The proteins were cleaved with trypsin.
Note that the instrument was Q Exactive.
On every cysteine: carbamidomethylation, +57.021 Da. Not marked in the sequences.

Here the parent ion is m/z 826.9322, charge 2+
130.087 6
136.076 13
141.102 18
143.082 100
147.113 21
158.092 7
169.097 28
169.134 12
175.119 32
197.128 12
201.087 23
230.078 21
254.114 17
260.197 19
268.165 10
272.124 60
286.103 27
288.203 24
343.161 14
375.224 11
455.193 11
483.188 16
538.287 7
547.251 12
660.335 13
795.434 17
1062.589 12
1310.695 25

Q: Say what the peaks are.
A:
147.113 → y1
260.197 → y2
375.224 → y3
538.287 → y4
1310.695 → y11
143.082 → b2
272.124 → b3
343.161 → b4
130.087 → y1-NH3
254.114 → b3-H2O
141.102 → int AP-CO
169.097 → int AP
201.087 → int AE
547.251 → int PSSFQ
660.335 → int PSSFQL
136.076 → imm. Y

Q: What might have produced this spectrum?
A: AAEAPSSFQLLYDLK - almost certain, 99%